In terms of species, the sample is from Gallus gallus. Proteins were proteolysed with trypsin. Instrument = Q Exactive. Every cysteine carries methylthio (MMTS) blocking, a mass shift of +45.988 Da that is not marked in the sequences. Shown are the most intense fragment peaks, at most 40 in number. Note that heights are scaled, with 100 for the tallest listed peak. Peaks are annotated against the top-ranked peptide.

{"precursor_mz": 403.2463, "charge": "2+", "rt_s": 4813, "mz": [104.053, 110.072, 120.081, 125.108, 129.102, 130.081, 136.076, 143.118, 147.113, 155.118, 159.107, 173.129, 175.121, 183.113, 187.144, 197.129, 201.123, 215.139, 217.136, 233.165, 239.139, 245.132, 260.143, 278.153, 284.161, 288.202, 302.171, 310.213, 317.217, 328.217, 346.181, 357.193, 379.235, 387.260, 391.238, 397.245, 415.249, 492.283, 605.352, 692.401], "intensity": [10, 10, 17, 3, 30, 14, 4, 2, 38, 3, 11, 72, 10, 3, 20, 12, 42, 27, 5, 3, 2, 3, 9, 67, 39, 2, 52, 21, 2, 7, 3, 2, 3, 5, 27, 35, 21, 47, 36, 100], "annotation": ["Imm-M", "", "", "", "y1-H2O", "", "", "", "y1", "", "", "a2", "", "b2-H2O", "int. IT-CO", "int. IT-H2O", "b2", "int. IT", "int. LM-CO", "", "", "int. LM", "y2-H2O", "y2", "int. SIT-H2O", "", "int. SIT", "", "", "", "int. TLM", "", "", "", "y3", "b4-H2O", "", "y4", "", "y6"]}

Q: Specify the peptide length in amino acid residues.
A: Peptide length = 7 residues.

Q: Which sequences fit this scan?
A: ISITLMK
Estimated probability: 99%

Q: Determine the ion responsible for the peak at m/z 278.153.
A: m/z 278.153: y2, the last 2 residues (MK), charge 1+.